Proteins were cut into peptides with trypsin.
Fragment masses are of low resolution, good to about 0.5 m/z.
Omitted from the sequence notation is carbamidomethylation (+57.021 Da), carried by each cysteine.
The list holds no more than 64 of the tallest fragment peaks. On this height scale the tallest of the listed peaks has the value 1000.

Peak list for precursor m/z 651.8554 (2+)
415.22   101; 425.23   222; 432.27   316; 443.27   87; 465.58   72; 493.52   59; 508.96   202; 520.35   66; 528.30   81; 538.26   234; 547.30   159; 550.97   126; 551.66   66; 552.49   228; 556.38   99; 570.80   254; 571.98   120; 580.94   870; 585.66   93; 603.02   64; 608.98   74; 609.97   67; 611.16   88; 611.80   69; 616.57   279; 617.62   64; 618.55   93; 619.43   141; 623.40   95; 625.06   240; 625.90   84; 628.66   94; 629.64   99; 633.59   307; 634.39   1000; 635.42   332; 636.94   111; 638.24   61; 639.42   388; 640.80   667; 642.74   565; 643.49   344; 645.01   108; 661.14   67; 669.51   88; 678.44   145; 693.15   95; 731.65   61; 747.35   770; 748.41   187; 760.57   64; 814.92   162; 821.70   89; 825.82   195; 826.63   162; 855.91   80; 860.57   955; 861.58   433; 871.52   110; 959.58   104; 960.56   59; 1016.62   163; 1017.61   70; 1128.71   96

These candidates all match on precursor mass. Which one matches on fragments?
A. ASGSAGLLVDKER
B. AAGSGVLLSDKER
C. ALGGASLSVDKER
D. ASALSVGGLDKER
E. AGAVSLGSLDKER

B = AAGSGVLLSDKER. b and y ions matched in the spectrum: 6 for A, 16 for B, 6 for C, 7 for D and 9 for E.

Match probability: 0.99
Ions assigned: 415.22 y3-NH3 or a6, 425.23 b6-H2O, 432.27 y3, 443.27 b6, 508.96 y9^2+, 528.30 a7, 538.26 b7-H2O, 547.30 y4, 552.49 y10^2+, 556.38 b7, 580.94 y11^2+, 616.57 y12^2+, 634.39 y5, 635.42 y5 13C, 642.74 parent-H2O^2+, 669.51 b8, 747.35 y6, 748.41 y6 13C, 860.57 y7, 861.58 y7 13C, 871.52 b10, 959.58 y8, 960.56 y8 13C, 1016.62 y9, 1017.61 y9 13C, 1128.71 b12